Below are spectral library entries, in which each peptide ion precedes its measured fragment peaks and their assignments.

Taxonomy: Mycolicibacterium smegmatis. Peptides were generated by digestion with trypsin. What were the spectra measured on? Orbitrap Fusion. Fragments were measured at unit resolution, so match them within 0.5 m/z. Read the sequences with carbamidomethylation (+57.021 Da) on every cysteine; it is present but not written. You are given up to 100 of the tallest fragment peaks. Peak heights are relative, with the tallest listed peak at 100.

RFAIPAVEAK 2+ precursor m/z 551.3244
129.21 = 100 "a1 or y1-H2O"
130.99 = 4
132.09 = 3
138.09 = 4
139.07 = 5
141.01 = 5
148.16 = 5
154.95 = 9
156.00 = 9
157.01 = 50
157.96 = 4
159.12 = 12
160.15 = 9
169.14 = 6
170.06 = 6
171.08 = 7
173.07 = 51
175.15 = 21
181.16 = 5
183.14 = 30
187.08 = 7
193.32 = 4
197.14 = 10
199.05 = 7
200.23 = 19 "y2-H2O"
201.10 = 40 "y2-NH3"
203.11 = 4
207.21 = 3
209.22 = 6
211.10 = 7
214.05 = 7
215.12 = 14
216.15 = 10
217.06 = 4
218.11 = 90 "y2"
219.12 = 15
221.11 = 18
222.06 = 7
225.06 = 5
226.17 = 16
227.19 = 9
228.18 = 12
229.99 = 7
232.13 = 10
233.21 = 5
234.09 = 3
235.15 = 7
238.11 = 11
240.03 = 4
241.21 = 4
242.25 = 4
244.11 = 4
245.01 = 6
247.30 = 5
269.09 = 25
270.20 = 22
287.16 = 23 "b2-NH3"
293.34 = 29 "b5^2"
329.12 = 54
347.21 = 16 "y3 or a3"
357.23 = 15 "b3-H2O"
378.36 = 14
398.19 = 13
414.18 = 12
426.08 = 28
428.27 = 17 "y4-H2O"
444.27 = 49
460.28 = 14 "a4"
486.03 = 14
488.30 = 40 "b4"
525.28 = 14
543.30 = 50 "p-NH3^2"
544.08 = 12
557.12 = 10
597.25 = 11
614.38 = 32 "y6"
628.31 = 18
642.28 = 11
656.38 = 97 "b6"
657.34 = 63
702.38 = 17
713.72 = 12
727.50 = 62 "y7"
728.44 = 26 "y7+i"
755.55 = 66 "b7"
756.50 = 35 "b7+i"
789.47 = 38
798.49 = 8 "y8"
809.47 = 11
856.51 = 47
885.46 = 61
902.47 = 27
927.60 = 18
928.46 = 16
955.60 = 20 "b9"
973.52 = 10
974.62 = 8
980.40 = 8
998.57 = 19
1010.39 = 3
Probability correct: 99%

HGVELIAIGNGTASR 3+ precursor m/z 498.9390
120.23 = 15
121.12 = 3
129.14 = 23
130.13 = 20
131.04 = 4
132.11 = 3
136.13 = 19
141.12 = 7
142.07 = 9
143.29 = 4
144.12 = 4
145.10 = 6
147.06 = 4
152.09 = 6
155.08 = 9
157.11 = 17 "y1-H2O"
158.03 = 12
159.11 = 18
160.09 = 4
169.10 = 7
170.11 = 6
171.08 = 10
173.12 = 23
175.11 = 40 "y1"
176.05 = 3
181.21 = 5
183.12 = 4
185.13 = 27
187.17 = 13
195.17 = 5 "b2"
198.14 = 4
199.06 = 8
201.18 = 17
208.09 = 3
209.08 = 9
212.23 = 6
213.06 = 69
214.13 = 14
215.05 = 4
223.16 = 7
227.21 = 5
228.12 = 4
231.07 = 4
232.21 = 11
235.12 = 4
239.07 = 4
243.01 = 3
244.16 = 3 "y2-H2O"
245.09 = 3
247.18 = 4
249.16 = 10
257.25 = 21
274.23 = 20
276.22 = 12 "b3-H2O"
284.13 = 65
294.14 = 15 "b3"
322.31 = 9
333.45 = 12
351.26 = 15
369.30 = 16
373.29 = 27
383.19 = 9
388.13 = 14
397.18 = 12
423.22 = 26 "b4"
434.60 = 44
435.26 = 21
472.35 = 95
473.26 = 18
491.28 = 14 "y5"
501.11 = 13
508.34 = 10 "a5"
519.41 = 14
536.32 = 49 "b5"
537.33 = 10 "b5+i"
565.97 = 11
585.48 = 36
586.45 = 13
607.36 = 11
621.44 = 12 "a6"
645.30 = 17
649.40 = 18 "b6"
656.41 = 75
657.38 = 19
662.31 = 47 "y7"
682.44 = 11
720.51 = 27 "b7"
758.35 = 6
771.53 = 100
772.46 = 31
775.46 = 12 "y8"
781.37 = 5
795.47 = 8
809.30 = 5
829.39 = 5
846.60 = 7 "y9"
849.42 = 3
868.58 = 23
869.50 = 8
879.41 = 5
Probability correct: 99%